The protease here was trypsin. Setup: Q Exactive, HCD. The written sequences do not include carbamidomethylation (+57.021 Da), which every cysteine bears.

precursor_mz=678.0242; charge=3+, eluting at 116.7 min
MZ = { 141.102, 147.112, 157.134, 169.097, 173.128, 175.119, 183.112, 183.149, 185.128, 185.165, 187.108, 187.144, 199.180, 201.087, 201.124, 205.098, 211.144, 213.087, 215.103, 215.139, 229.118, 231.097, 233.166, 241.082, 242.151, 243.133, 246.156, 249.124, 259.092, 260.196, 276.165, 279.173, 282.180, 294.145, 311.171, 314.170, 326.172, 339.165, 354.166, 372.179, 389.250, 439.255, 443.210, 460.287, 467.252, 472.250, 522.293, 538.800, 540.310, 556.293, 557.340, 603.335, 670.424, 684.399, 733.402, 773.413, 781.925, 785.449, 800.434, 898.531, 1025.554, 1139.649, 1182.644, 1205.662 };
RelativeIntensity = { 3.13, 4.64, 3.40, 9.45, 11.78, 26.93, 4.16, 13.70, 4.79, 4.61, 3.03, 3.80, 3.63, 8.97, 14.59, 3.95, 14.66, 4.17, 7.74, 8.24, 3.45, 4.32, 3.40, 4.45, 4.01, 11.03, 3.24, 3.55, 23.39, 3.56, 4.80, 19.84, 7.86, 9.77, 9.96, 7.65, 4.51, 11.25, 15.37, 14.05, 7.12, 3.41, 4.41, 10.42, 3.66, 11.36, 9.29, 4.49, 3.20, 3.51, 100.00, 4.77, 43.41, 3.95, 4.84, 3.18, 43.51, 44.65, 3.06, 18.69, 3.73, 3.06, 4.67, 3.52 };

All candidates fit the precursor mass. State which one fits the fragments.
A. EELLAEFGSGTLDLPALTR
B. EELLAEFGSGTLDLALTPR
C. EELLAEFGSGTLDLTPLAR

Answer: A (EELLAEFGSGTLDLPALTR). In terms of matched b and y ions, the counts are 12 for A, 9 for B and 10 for C.

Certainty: 99%
Marked peaks:
y5	557.340
y7	785.449
y6	670.424
y1	175.119
b2	259.092
y5^2	279.173
y8	898.531
b3-H2O	354.166
internal-LP	211.144
internal-LD-CO	201.124
b3	372.179
internal-LP-CO	183.149
internal-EL	243.133
y4	460.287
internal-PA	169.097
internal-AE	201.087
internal-TL	215.139
internal-LPA	282.180
internal-LAE	314.170
y3	389.250
y2	276.165
internal-LA	185.128
y12-H2O	1182.644
internal-DLP	326.172
b2-H2O	241.082
a2	231.097
internal-FG	205.098
internal-TL-CO	187.144
b4-H2O	467.252
b5	556.293
internal-LD	229.118
internal-LDLP	439.255
internal-LA-CO	157.134
y5-NH3	540.310
internal-PA-CO	141.102